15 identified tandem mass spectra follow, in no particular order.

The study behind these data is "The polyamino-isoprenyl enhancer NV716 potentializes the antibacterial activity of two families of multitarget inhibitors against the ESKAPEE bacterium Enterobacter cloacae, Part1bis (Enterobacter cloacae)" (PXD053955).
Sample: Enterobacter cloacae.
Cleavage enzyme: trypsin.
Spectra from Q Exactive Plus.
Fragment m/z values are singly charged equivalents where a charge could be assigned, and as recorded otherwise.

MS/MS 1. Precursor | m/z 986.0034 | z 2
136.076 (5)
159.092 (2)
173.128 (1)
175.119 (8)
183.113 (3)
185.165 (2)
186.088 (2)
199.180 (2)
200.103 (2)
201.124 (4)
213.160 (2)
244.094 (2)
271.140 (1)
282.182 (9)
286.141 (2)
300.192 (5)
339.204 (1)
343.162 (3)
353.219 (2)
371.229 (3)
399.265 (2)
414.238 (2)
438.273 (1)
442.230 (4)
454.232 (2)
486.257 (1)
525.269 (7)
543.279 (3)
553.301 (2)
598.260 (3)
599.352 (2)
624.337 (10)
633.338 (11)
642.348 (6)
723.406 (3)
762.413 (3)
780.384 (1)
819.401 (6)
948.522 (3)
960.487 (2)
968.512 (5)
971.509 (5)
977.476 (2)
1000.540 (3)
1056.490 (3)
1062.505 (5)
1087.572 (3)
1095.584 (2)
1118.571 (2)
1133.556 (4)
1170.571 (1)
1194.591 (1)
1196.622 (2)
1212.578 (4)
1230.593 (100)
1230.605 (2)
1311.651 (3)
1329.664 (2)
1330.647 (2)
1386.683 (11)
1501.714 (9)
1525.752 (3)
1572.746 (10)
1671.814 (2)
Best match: VTVVADGVPAGWGEPVFDR, 99%
Error: +1.3 ppm
Bonds covered: 11 of 18
Protein: Chorismate synthase (aroC, A0A4Q2E504)
Peak annotations: {"159.092": "Imm-W", "173.128": "a2", "175.119": "y1", "183.113": "b2-18", "201.124": "b2", "244.094": "ADG internal", "282.182": "b3-18", "286.141": "VAD internal", "300.192": "b3", "343.162": "VADG internal", "371.229": "TVVA internal", "399.265": "b4", "598.260": "PAGWGE internal", "624.337": "b7-18", "633.338": "y5", "642.348": "b7", "723.406": "b8-18", "819.401": "y7", "948.522": "b11-18", "1062.505": "y9", "1212.578": "y11-18", "1230.593": "y11", "1311.651": "y12-18", "1329.664": "y12", "1386.683": "y13", "1501.714": "y14", "1572.746": "y15", "1671.814": "y16"}

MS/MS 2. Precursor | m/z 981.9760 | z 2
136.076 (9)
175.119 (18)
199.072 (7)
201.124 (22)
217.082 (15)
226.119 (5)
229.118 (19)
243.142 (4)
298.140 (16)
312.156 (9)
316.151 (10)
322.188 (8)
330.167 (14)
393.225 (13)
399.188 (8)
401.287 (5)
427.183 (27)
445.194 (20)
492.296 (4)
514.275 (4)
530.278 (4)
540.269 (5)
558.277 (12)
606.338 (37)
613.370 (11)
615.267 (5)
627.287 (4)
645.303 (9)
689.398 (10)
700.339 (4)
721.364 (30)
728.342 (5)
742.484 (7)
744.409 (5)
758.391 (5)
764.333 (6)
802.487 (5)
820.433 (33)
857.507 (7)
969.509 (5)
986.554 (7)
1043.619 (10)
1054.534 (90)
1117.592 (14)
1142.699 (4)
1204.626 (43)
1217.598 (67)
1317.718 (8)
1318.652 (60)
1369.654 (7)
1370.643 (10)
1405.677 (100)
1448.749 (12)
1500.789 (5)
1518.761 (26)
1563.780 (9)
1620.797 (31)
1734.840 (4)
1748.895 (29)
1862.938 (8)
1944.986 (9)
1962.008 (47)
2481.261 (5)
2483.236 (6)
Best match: DLSELSTYAYVDNVAFR, 99%
Error: +0.2 ppm
Bonds covered: 14 of 16
Peak annotations: {"136.076": "Imm-Y", "175.119": "y1", "199.072": "SE-18 internal", "201.124": "a2", "217.082": "SE internal", "229.118": "b2", "298.140": "b3-18", "312.156": "LSE-18 internal", "316.151": "b3", "322.188": "y2", "330.167": "LSE internal", "393.225": "y3", "427.183": "b4-18", "445.194": "b4", "492.296": "y4", "540.269": "b5-18", "558.277": "b5", "606.338": "y5", "721.364": "y6", "728.342": "b7-18", "820.433": "y7", "1054.534": "y9", "1217.598": "y10", "1318.652": "y11", "1405.677": "y12", "1518.761": "y13", "1734.840": "y15"}

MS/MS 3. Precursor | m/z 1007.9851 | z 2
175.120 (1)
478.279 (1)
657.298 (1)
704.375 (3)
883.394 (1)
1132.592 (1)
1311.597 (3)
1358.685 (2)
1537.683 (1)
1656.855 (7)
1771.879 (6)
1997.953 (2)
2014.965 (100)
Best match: AGDDAARPEWLEPEFGVR, 90%
Error: +0.6 ppm
Bonds covered: 7 of 17
Protein: DNA gyrase subunit A (gyrA, A0A7H8UF28)
Peak annotations: {"175.120": "y1", "478.279": "y4", "657.298": "b7", "704.375": "y6", "883.394": "b9", "1132.592": "y9", "1311.597": "b12", "1358.685": "y11", "1656.855": "y14", "1771.879": "y15", "2014.965": "p"}

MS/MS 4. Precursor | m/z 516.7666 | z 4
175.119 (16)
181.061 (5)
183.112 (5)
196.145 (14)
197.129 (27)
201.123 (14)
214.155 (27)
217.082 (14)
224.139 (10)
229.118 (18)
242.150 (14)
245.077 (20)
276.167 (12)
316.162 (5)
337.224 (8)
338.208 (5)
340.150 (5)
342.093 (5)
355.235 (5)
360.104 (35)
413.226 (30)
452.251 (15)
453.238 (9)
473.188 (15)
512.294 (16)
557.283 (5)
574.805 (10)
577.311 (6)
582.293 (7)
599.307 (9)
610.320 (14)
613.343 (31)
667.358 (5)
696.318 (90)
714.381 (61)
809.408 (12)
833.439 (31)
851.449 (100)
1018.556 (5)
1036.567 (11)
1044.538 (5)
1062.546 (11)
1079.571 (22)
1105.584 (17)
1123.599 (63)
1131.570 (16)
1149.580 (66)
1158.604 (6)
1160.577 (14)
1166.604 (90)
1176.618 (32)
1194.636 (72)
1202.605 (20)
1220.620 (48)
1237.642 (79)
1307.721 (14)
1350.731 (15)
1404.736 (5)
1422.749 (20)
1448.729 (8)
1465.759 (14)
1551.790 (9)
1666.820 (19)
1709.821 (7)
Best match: LAGLDWRVPDYSTVC[Carbamidomethyl]RR, 90%
Error: +0.1 ppm
Bonds covered: 4 of 16
Protein: IS5 family transposase (A0A8D5Y6S8)
Peak annotations: {"175.119": "y1", "214.155": "a3", "224.139": "b3-18", "242.150": "b3", "337.224": "b4-18", "355.235": "b4", "452.251": "b5-18", "1105.584": "b10-18", "1123.599": "b10", "1709.821": "y13"}

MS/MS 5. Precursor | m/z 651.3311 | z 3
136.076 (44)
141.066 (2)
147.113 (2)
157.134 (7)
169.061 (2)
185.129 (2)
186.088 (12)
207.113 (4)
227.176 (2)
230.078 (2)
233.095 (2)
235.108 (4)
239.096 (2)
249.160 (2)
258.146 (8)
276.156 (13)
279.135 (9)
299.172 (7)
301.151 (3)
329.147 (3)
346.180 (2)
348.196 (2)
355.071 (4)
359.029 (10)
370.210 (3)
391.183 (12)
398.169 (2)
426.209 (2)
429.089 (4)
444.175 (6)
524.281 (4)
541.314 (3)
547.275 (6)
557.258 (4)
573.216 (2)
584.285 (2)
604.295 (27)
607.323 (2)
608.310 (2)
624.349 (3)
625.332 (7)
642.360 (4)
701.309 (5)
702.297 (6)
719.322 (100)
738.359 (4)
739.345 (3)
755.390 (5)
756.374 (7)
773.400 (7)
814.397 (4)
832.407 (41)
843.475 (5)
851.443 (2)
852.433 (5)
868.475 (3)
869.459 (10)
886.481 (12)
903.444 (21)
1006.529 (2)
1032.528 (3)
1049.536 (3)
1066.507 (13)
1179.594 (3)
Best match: DVPYQTKGGAIQMLSSEK, 90%
Error: -0.3 ppm
Bonds covered: 4 of 17
Protein: Polymorphic toxin type 46 domain-containing protein (P3S46_18145, A0AAW6NTR3)
Peak annotations: {"136.076": "Imm-Y", "147.113": "y1", "186.088": "GGA internal", "258.146": "y2-18", "276.156": "y2", "299.172": "GGAI internal", "370.210": "GAIQ internal", "869.459": "y16^2", "903.444": "b17^2", "1006.529": "y9"}

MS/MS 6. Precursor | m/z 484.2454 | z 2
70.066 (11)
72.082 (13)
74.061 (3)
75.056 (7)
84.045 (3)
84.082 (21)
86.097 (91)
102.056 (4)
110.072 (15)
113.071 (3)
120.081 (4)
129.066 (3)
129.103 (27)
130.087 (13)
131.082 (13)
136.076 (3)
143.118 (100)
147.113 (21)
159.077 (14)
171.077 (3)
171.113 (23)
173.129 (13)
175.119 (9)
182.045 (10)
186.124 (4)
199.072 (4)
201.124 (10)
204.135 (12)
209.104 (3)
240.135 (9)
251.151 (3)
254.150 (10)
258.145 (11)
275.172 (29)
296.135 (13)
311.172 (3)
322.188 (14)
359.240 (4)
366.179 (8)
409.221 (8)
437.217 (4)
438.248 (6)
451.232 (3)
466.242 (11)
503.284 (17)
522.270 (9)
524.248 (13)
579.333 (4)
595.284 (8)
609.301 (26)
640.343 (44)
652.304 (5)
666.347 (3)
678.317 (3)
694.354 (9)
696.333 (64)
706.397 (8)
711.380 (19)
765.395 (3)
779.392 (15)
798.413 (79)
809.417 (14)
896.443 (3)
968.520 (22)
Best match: ASLSSAEFR, 99%
Error: -0.8 ppm
Bonds covered: 8 of 8
Peak annotations: {"84.045": "Imm-E-18", "86.097": "Imm-L/I", "102.056": "Imm-E", "120.081": "Imm-F", "131.082": "a2", "159.077": "b2", "175.119": "y1", "254.150": "b3-18", "322.188": "y2", "451.232": "y3", "522.270": "y4", "609.301": "y5", "678.317": "y6-18", "696.333": "y6", "809.417": "y7", "896.443": "y8"}

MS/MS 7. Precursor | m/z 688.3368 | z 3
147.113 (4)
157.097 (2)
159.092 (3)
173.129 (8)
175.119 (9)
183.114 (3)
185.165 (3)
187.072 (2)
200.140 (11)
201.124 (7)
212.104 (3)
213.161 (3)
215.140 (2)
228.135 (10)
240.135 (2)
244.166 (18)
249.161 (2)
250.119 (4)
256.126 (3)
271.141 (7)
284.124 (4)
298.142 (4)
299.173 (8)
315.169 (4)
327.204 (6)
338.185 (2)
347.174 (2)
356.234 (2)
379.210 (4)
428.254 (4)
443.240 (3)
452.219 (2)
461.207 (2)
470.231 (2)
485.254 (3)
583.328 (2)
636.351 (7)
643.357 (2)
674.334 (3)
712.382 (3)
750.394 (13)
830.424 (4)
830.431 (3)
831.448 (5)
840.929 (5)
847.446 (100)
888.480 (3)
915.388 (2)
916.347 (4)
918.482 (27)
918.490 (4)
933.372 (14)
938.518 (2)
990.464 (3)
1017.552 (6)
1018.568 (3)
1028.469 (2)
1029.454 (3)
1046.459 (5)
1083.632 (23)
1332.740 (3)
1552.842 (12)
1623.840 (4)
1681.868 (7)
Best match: TVAC[Carbamidomethyl]NSNGELVAPNGSIGFR, 90%
Error: -0.8 ppm
Bonds covered: 9 of 19
Protein: nitrate reductase (quinone) (HWQ14_14855, A0A7H8UGL1)
Peak annotations: {"173.129": "a2", "175.119": "y1", "183.114": "b2-18", "185.165": "LV-28 internal", "187.072": "GE internal", "201.124": "b2", "212.104": "PN internal", "213.161": "LV internal", "244.166": "a3", "315.169": "GSIG internal", "379.210": "y3", "636.351": "y6", "750.394": "y7", "830.424": "y8-17", "847.446": "y8", "916.347": "b9-17", "918.482": "y9", "933.372": "b9", "1017.552": "y10", "1046.459": "b10"}

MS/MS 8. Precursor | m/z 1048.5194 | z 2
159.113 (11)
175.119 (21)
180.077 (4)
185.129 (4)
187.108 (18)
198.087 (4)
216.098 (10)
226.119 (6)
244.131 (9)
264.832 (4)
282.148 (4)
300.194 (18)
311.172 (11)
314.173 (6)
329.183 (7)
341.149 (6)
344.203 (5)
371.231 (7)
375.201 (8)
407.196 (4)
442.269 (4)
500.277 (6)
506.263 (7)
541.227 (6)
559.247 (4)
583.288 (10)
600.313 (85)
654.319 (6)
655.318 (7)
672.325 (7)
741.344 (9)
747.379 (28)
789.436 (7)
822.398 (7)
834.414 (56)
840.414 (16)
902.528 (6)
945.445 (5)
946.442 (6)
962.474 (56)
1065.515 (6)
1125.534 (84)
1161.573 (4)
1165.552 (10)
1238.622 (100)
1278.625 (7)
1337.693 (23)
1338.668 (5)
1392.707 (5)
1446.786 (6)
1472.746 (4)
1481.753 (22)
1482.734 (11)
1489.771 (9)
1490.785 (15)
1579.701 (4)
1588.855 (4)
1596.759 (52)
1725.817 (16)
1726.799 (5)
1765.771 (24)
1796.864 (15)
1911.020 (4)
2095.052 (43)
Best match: SVIAEDGSVLYQSFPQAER, 99%
Error: +1.0 ppm
Bonds covered: 15 of 18
Peak annotations: {"159.113": "a2", "175.119": "y1", "185.129": "IA internal", "187.108": "b2", "198.087": "QS-18 internal", "216.098": "QS internal", "226.119": "PQ internal", "244.131": "GSV internal", "300.194": "b3", "314.173": "IAE internal", "371.231": "b4", "375.201": "y3", "500.277": "b5", "583.288": "y5-17", "600.313": "y5", "654.319": "b7-18", "672.325": "b7", "741.344": "b8-18", "747.379": "y6", "834.414": "y7", "840.414": "b9-18", "945.445": "y8-17", "946.442": "y8-17+i", "962.474": "y8", "1125.534": "y9", "1238.622": "y10", "1337.693": "y11", "1481.753": "y13", "1596.759": "y14", "1725.817": "y15", "1796.864": "y16"}

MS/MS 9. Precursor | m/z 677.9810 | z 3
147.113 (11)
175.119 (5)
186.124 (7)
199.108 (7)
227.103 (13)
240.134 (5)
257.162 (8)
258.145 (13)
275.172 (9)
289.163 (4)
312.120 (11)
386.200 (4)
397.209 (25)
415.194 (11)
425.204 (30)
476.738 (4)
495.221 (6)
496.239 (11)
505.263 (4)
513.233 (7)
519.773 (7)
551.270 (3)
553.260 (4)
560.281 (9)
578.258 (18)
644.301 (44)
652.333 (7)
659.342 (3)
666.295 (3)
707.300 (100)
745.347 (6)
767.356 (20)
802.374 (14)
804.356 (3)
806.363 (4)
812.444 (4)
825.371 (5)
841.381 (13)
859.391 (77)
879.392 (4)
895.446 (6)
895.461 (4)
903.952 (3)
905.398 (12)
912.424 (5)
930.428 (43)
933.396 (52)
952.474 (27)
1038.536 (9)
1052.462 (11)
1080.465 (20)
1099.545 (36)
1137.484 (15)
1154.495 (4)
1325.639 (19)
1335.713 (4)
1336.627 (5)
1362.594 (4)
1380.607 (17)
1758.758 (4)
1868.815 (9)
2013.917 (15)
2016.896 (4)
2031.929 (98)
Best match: REEYEPEFGKDFTEQK, 99%
Error: -0.5 ppm
Bonds covered: 12 of 15
Protein: Threonine/serine transporter TdcC (tdcC, A0A3R9A0Y3)
Peak annotations: {"147.113": "y1", "186.124": "GK internal", "199.108": "EP-28 internal", "227.103": "EP internal", "257.162": "y2-18", "258.145": "y2-17", "275.172": "y2", "386.200": "y3-18", "415.194": "b3", "476.738": "y8^2", "505.263": "y4", "578.258": "b4", "652.333": "y5", "707.300": "b5", "767.356": "y6", "804.356": "b6", "879.392": "b14^2", "895.446": "y7", "905.398": "a7", "933.396": "b7", "952.474": "y8", "1080.465": "b8", "1099.545": "y9", "1137.484": "b9", "1325.639": "y11", "1362.594": "b11-18", "1380.607": "b11", "1868.815": "b15-17", "2031.929": "p"}

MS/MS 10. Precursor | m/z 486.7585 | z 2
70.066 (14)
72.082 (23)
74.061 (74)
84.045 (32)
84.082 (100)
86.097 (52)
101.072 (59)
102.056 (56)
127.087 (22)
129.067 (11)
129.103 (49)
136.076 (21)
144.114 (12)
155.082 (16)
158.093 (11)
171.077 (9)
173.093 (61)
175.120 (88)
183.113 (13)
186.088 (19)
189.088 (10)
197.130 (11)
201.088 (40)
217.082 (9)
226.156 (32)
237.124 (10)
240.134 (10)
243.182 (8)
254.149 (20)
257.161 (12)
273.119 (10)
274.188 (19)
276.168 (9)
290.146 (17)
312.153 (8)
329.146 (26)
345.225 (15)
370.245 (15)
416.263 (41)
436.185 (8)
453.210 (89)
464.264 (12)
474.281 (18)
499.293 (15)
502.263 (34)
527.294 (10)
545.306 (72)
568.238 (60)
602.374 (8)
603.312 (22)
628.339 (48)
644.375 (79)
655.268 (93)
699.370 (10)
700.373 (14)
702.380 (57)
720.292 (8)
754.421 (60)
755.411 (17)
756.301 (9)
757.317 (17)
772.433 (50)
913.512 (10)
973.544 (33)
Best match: AEQVEAAVR, 99%
Error: -1.2 ppm
Bonds covered: 7 of 8
Peak annotations: {"72.082": "Imm-V", "84.045": "Imm-E-18", "101.072": "Imm-Q", "102.056": "Imm-E", "158.093": "y1-17", "173.093": "a2", "175.120": "y1", "201.088": "b2", "257.161": "y2-17", "274.188": "y2", "329.146": "b3", "345.225": "y3", "416.263": "y4", "527.294": "y5-18", "545.306": "y5", "644.375": "y6", "754.421": "y7-18", "755.411": "y7-17", "772.433": "y7"}

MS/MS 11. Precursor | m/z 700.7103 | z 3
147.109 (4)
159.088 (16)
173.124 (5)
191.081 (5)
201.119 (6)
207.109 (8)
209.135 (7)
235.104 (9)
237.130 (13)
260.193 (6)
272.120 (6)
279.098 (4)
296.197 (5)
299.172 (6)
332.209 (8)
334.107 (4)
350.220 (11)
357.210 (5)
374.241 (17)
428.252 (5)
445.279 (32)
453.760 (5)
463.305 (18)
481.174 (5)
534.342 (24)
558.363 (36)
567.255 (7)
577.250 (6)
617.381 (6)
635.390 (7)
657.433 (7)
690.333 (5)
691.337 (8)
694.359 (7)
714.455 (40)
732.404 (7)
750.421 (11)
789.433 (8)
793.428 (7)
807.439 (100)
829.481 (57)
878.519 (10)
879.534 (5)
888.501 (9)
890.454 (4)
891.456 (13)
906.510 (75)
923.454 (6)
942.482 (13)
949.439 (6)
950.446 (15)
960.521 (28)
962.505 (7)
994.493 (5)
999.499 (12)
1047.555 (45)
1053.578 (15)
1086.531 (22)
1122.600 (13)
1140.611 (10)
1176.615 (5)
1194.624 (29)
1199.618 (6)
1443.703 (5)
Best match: HVLIATDGVFSMDGVIANLK, 99%
Error: +0.3 ppm
Bonds covered: 15 of 19
Peak annotations: {"299.172": "IAN internal", "332.209": "b3-18", "334.107": "SMD internal", "350.220": "b3", "374.241": "y3", "428.252": "y4-17", "445.279": "y4", "453.760": "b9^2", "463.305": "b4", "481.174": "FSMD internal", "534.342": "b5", "558.363": "y5", "617.381": "b6-18", "635.390": "b6", "657.433": "y6", "714.455": "y7", "732.404": "b7-18", "750.421": "b7", "789.433": "b8-18", "807.439": "b8", "829.481": "y8", "878.519": "a9", "888.501": "b9-18", "906.510": "b9", "960.521": "y9", "1047.555": "y10", "1053.578": "b10", "1122.600": "b11-18", "1140.611": "b11", "1176.615": "y11-18", "1194.624": "y11", "1443.703": "b14"}

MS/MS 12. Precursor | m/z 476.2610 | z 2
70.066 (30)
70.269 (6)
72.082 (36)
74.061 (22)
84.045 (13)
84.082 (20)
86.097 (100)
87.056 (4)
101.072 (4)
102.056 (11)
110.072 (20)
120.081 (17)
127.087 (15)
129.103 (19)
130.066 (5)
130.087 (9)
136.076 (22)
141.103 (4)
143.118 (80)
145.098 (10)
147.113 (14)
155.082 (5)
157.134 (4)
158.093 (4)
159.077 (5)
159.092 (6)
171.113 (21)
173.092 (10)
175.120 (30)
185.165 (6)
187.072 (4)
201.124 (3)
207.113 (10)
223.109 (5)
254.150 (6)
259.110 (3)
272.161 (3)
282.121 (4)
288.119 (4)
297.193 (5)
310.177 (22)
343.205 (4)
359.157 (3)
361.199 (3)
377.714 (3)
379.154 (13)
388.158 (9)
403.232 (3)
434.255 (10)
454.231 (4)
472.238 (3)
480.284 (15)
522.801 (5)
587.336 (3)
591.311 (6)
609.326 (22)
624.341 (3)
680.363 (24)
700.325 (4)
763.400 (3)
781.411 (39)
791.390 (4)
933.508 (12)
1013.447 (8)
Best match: GLTAEGLYK, 99%
Error: +0.2 ppm
Bonds covered: 6 of 8
Protein: HTH-type transcriptional regulator UlaR (ulaR, A0A7H8UAY8)
Peak annotations: {"74.061": "Imm-T", "84.045": "Imm-E-18", "84.082": "Imm-K-17", "86.097": "Imm-L/I", "102.056": "Imm-E", "129.103": "y1-18", "130.087": "y1-17", "136.076": "Imm-Y", "143.118": "a2", "145.098": "TA-28 internal", "147.113": "y1", "155.082": "TA-18 internal", "159.077": "EG-28 internal", "171.113": "b2", "173.092": "TA internal", "187.072": "EG internal", "254.150": "b3-18", "272.161": "b3", "310.177": "y2", "359.157": "TAEG internal", "454.231": "b5-18", "472.238": "b5", "480.284": "y4", "591.311": "y5-18", "609.326": "y5", "624.341": "b7-18", "680.363": "y6", "763.400": "y7-18", "781.411": "y7"}

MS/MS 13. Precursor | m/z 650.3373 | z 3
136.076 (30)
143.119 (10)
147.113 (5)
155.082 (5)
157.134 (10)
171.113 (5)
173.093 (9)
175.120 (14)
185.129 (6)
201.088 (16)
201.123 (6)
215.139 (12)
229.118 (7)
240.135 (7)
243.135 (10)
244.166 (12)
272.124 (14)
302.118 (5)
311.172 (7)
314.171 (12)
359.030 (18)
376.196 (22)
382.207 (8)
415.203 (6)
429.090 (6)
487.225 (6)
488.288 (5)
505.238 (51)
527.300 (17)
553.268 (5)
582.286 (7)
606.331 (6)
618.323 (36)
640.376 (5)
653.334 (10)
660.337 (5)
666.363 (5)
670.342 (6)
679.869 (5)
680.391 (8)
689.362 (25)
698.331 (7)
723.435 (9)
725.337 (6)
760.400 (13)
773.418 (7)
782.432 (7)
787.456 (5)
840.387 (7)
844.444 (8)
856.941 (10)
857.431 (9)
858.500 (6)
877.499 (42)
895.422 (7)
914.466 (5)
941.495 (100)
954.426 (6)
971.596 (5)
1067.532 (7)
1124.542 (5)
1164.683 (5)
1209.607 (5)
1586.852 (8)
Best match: AEAAPAAAAGGGIPGM[Oxidation]LPWPK, 99%
Error: +1.2 ppm
Bonds covered: 11 of 20
Peak annotations: {"147.113": "y1", "173.093": "a2", "201.088": "b2", "240.135": "AAP internal", "244.166": "y2", "272.124": "b3", "302.118": "PGM[Oxidation] internal", "311.172": "AAPA internal", "382.207": "PAAAA internal", "415.203": "IPGM[Oxidation] internal", "527.300": "y4", "582.286": "b7", "640.376": "y5", "653.334": "b8", "698.331": "PGM[Oxidation]LPW internal", "844.444": "y7", "877.499": "y8-64", "895.422": "b12", "941.495": "y8"}

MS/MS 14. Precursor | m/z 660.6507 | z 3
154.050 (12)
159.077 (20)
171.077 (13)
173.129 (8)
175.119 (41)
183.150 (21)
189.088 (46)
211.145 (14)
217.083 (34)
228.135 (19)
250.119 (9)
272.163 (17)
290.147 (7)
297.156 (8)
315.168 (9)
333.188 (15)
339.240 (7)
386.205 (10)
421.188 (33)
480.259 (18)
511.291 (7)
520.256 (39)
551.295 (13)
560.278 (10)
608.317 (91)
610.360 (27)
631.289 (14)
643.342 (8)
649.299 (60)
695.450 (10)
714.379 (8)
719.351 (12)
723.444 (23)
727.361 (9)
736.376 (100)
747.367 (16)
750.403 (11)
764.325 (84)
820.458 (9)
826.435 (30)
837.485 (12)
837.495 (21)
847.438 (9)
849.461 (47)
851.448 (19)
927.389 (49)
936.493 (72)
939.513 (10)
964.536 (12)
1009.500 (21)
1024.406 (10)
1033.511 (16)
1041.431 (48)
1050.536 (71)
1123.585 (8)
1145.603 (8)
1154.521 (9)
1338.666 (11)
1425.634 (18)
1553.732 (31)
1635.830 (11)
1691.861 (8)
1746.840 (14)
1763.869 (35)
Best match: SEPIKGDVLNYDEVMDR, 99%
Error: -0.2 ppm
Bonds covered: 13 of 16
Peak annotations: {"175.119": "y1", "183.150": "PI-28 internal", "189.088": "a2", "211.145": "PI internal", "217.083": "b2", "228.135": "LN internal", "290.147": "y2", "339.240": "PIK internal", "421.188": "y3", "511.291": "PIKGD internal", "520.256": "y4", "610.360": "PIKGDV internal", "631.289": "y5-18", "649.299": "y5", "727.361": "b7", "764.325": "y6", "826.435": "b8", "927.389": "y7", "939.513": "b9", "1024.406": "y8-17", "1041.431": "y8", "1154.521": "y9", "1425.634": "y12", "1553.732": "y13", "1746.840": "y15-17", "1763.869": "y15"}

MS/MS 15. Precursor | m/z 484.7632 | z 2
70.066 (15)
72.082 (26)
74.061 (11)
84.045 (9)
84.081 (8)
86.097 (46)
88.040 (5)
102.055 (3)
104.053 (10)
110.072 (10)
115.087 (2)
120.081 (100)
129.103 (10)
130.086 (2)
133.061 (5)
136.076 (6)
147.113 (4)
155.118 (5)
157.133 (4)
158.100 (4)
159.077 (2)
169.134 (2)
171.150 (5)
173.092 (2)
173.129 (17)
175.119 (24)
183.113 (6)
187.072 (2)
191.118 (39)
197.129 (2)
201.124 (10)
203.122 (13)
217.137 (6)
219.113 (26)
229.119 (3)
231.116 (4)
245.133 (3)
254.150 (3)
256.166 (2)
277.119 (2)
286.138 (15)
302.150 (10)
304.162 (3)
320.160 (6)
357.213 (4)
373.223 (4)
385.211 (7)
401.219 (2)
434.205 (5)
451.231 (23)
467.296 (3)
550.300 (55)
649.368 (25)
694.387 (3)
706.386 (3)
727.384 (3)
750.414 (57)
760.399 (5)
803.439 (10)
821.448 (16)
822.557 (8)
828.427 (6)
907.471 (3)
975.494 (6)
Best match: FATVVFER, 99%
Error: -0.9 ppm
Bonds covered: 7 of 7
Protein: 6-phospho-beta-glucosidase (HWQ14_11410, A0A7H8UHP1)
Peak annotations: {"72.082": "Imm-V", "74.061": "Imm-T", "84.045": "Imm-E-18", "102.055": "Imm-E", "120.081": "Imm-F", "173.092": "AT internal", "173.129": "TV-28 internal", "175.119": "y1", "183.113": "TV-18 internal", "191.118": "a2", "201.124": "TV internal", "219.113": "b2", "277.119": "FE internal", "302.150": "b3-18", "304.162": "y2", "320.160": "b3", "401.219": "b4-18", "434.205": "y3-17", "451.231": "y3", "550.300": "y4", "649.368": "y5", "750.414": "y6", "803.439": "y7-18", "821.448": "y7"}